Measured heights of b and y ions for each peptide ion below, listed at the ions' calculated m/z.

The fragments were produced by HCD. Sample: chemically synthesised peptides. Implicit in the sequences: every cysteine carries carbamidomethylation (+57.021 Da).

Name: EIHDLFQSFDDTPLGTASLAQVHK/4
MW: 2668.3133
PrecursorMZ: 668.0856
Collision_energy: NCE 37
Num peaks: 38
147.113 18 y1
243.134 4 b2
284.172 65 y2
285.168 9 y8+++
291.672 4 y5++
348.214 3 y6++
378.190 2 b6++
380.193 31 b3
383.240 26 y3
391.730 4 y7++
407.903 6 y12+++
427.248 6 y8++
442.219 3 b7++
477.772 3 y9++
485.735 3 b8++
495.220 90 b4
506.283 12 y10++
511.299 21 y4
562.825 7 y11++
582.336 62 y5
608.304 100 b5
611.351 78 y12++
661.875 11 y13++
695.420 23 y6
755.372 61 b6
776.902 3 y15++
782.452 55 y7
847.431 3 y23+++
853.489 40 y8
883.431 21 b7
893.952 2 y17++
954.537 21 y9
970.463 14 b8
1011.558 87 y10
1124.642 22 y11
1221.695 36 y12
1347.585 2 b11
1448.633 2 b12

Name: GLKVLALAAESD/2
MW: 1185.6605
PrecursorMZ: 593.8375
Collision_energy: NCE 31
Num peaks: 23
134.045 28 y1
171.113 6 b2
221.077 100 y2
299.208 7 b3
348.244 4 b7++
350.119 11 y3
383.763 20 b8++
398.276 16 b4
419.281 6 b9++
421.157 6 y4
492.194 10 y5
511.360 19 b5
527.319 3 b11++
565.327 1 y11++
582.397 26 b6
605.278 4 y6
676.315 3 y7
695.481 39 b7
766.519 43 b8
789.399 2 y8
837.556 29 b9
966.598 16 b10
1016.562 3 y10

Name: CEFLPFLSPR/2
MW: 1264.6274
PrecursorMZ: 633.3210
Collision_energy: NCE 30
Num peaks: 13
175.119 2 y1
272.172 3 y2
290.081 36 b2
358.708 4 y6++
359.204 6 y3
437.149 53 b3
472.288 2 y4
550.233 3 b4
619.356 4 y5
716.409 100 y6
829.493 17 y7
976.561 29 y8
1105.604 2 y9

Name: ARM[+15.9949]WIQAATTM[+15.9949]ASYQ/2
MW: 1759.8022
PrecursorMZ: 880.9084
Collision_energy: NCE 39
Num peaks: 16
147.076 100 y1
228.146 7 b2
310.140 41 y2
375.181 6 b3
397.172 2 y3
437.224 18 b7++
468.209 2 y4
472.742 7 b8++
523.266 3 b9++
561.260 8 b4
674.344 17 b5
802.403 19 b6
873.440 16 b7
944.477 18 b8
1045.525 7 b9
1146.572 6 b10

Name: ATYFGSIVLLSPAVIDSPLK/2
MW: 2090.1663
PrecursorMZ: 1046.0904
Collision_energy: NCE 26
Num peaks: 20
147.113 1 y1
336.155 3 b3
357.250 2 y3
444.282 9 y4
483.224 3 b4
559.309 8 y5
627.277 3 b6
672.393 10 y6
740.361 9 b7
839.430 13 b8
939.551 60 y9
952.514 11 b9
1026.583 100 y10
1065.598 6 b10
1139.667 75 y11
1252.751 63 y12
1351.820 73 y13
1464.904 14 y14
1551.936 7 y15
1608.957 8 y16

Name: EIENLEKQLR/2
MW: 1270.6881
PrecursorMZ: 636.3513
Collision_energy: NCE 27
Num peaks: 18
175.119 30 y1
243.134 32 b2
288.203 20 y2
372.177 9 b3
393.745 3 y6++
416.262 36 y3
450.767 57 y7++
486.219 15 b4
515.288 100 y8++
544.357 48 y4
571.830 45 y9++
599.304 17 b5
673.399 80 y5
728.346 8 b6
786.483 36 y6
900.526 57 y7
1029.569 82 y8
1097.584 9 b9

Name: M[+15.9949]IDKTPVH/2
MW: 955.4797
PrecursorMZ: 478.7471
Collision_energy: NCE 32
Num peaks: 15
156.077 100 y1
255.145 6 y2
261.127 7 b2
348.687 2 y6++
352.198 30 y3
376.154 6 b3
405.229 3 y7++
453.246 11 y4
504.249 5 b4
581.341 7 y5
605.296 8 b5
696.367 32 y6
702.349 2 b6
801.417 9 b7
809.452 5 y7

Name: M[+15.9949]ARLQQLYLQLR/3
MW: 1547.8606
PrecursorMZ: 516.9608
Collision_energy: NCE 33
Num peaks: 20
175.119 13 y1
265.176 2 y4++
288.203 7 y2
308.665 14 b5++
346.708 2 y5++
372.695 23 b6++
375.181 3 b3
416.262 28 y3
429.237 5 b7++
488.265 5 b4
529.346 67 y4
616.324 31 b5
665.901 3 y10++
692.409 100 y5
701.420 4 y11++
744.382 38 b6
805.493 25 y6
857.466 14 b7
933.552 6 y7
1020.530 3 b8

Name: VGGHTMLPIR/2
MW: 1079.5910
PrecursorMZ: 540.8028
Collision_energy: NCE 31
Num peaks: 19
157.097 7 b2
175.119 26 y1
288.203 4 y2
351.178 26 b4
385.256 42 y3
397.205 4 b8++
434.247 29 y7++
452.225 14 b5
453.747 28 b9++
462.758 17 y8++
491.269 57 y9++
498.340 23 y4
583.266 10 b6
629.380 60 y5
696.350 16 b7
730.428 100 y6
867.487 5 y7
906.487 3 b9
924.508 7 y8

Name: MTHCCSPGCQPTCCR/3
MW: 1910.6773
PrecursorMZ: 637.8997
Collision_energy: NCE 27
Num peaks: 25
175.119 1 y1
335.150 3 y2
347.144 24 y5++
370.154 2 b3
389.127 2 b6++
437.654 1 b7++
466.165 6 b8++
491.189 2 y7++
495.180 6 y3
530.185 4 b4
546.180 8 b9++
568.226 10 y9++
596.228 11 y4
610.209 5 b10++
611.742 1 y10++
690.216 5 b5
693.281 100 y5
777.248 24 b6
821.339 12 y6
931.322 14 b8
981.370 2 y7
1038.391 3 y8
1091.353 9 b9
1135.444 1 y9
1219.411 8 b10

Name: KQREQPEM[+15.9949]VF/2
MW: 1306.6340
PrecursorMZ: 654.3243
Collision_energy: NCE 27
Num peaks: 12
265.155 10 y2
412.190 5 y3
448.733 10 b7++
522.251 75 b8++
542.305 5 b4
571.785 100 b9++
638.285 25 y5
670.363 40 b5
896.458 15 b7
1043.494 10 b8
1051.488 5 y8
1179.546 5 y9

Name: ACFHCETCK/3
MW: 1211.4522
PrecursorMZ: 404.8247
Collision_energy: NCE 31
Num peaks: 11
147.113 33 y1
232.075 16 b2
307.143 35 y2
349.136 5 y5++
408.191 32 y3
417.665 100 y6++
491.199 21 y7++
537.234 14 y4
571.215 19 y8++
697.264 86 y5
834.323 37 y6

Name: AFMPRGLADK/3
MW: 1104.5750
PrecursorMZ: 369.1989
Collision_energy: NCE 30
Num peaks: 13
147.113 72 y1
219.113 33 b2
262.140 31 y2
330.195 1 y6++
333.177 19 y3
378.722 98 y7++
444.242 100 y8++
503.282 6 y5
517.776 22 y9++
659.383 4 y6
756.436 64 y7
773.413 7 b7
887.477 4 y8